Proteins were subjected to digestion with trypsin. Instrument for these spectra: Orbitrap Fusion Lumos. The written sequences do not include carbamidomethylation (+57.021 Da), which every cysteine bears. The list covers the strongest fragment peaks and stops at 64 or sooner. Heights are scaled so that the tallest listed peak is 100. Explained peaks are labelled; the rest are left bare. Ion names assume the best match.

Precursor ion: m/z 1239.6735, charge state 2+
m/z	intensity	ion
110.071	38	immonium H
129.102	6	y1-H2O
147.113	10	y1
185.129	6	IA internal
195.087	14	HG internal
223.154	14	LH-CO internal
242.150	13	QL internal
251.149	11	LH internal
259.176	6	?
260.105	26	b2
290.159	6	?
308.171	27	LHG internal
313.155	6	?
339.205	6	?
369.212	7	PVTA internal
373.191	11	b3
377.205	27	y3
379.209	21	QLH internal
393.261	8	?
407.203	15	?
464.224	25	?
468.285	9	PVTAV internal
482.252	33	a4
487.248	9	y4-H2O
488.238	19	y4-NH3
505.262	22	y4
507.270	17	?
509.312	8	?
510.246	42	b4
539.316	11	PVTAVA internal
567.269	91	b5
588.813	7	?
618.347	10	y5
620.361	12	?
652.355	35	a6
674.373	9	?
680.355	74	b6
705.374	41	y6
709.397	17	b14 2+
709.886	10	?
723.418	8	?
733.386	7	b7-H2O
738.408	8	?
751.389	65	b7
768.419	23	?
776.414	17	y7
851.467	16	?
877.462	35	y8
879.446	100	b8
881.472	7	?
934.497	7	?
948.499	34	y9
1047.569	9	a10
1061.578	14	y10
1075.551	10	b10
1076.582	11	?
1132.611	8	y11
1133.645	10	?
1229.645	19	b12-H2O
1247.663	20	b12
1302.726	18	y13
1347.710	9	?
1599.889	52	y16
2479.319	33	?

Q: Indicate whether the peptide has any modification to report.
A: No, there is none to report.

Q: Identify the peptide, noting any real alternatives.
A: MQLHGIAQPVTAVALATASLQTEK
How sure: 0.99